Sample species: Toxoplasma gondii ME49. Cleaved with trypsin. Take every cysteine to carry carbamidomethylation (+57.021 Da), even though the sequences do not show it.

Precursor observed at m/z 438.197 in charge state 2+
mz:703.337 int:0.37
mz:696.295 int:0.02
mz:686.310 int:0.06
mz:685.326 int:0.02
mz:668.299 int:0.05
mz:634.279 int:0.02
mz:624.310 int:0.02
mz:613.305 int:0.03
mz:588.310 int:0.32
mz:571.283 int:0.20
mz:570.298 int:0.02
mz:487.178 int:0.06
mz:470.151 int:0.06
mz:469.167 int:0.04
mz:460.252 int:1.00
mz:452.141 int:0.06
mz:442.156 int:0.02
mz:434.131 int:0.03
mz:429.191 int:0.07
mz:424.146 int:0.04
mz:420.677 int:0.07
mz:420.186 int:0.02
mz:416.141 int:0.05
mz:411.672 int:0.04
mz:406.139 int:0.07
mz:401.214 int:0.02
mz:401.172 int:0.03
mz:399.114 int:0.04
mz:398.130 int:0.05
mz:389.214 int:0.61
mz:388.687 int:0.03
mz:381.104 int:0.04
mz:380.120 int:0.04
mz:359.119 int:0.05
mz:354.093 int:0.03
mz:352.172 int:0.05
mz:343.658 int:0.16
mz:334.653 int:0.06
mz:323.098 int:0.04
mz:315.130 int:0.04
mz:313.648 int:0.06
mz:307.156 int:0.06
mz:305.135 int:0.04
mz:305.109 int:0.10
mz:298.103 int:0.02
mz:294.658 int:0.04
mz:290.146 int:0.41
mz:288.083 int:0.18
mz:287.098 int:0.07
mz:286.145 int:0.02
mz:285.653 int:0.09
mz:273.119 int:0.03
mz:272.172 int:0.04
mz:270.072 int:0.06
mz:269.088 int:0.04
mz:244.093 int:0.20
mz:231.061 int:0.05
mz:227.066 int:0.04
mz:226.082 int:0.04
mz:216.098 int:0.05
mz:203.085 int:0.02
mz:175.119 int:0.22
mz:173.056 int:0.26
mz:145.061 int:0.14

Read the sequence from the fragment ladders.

The precursor is at m/z 438.197, its charge is 2+, and its neutral mass is 874.379 Da.

The y ions, taken from the C-terminus, build up from water plus a proton (19.018):
y1 175.119: +156.101 = R
y2 290.146: +115.027 = D
y3 389.214: +99.068 = V
y4 460.252: +71.038 = A
y5 588.310: +128.058 = Q
y6 703.337: +115.027 = D
From the final y ion to the full peptide (MH+): 172.05 = a gap, perhaps D + G

b series, N-terminal end first, starting from the mass of a proton (1.007):
b2 173.056: +172.049 = a gap, perhaps D + G
b3 288.083: +115.027 = D
b4 416.141: +128.058 = Q
b5 487.178: +71.037 = A
(MH+ - H2O) less the final b ion: 370.20 = residues not identified by this step

Putting the steps together: {172.049}DQAVDR. This is not a full sequence.

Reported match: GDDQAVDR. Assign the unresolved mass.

GD weighs 172.048, for the gap of 172.049.
Calculated mass 874.378 Da; observed 874.379 Da.

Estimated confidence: 0.99
Peak assignments: {"460.252": "y4", "389.214": "y3", "290.146": "y2", "703.337": "y6", "588.310": "y5", "173.056": "b2", "175.119": "y1", "244.093": "internal-DQ", "571.283": "y5-NH3", "288.083": "b3", "343.658": "y6-NH3(2+)", "145.061": "a2", "285.653": "y5-H2O(2+)", "429.191": "prec-H2O(2+)", "470.151": "b5-NH3", "686.310": "y6-NH3", "487.178": "b5", "270.072": "b3-H2O", "231.061": "internal-DD", "398.130": "b4-H2O", "359.119": "internal-DDQ", "352.172": "y6(2+)", "216.098": "internal-DQ-CO", "416.141": "b4", "399.114": "b4-NH3", "315.130": "internal-DQA", "469.167": "b5-H2O", "294.658": "y5(2+)", "401.172": "y7-NH3(2+)", "273.119": "y2-NH3", "685.326": "y6-H2O", "570.298": "y5-H2O", "286.145": "y5-NH3(2+)"}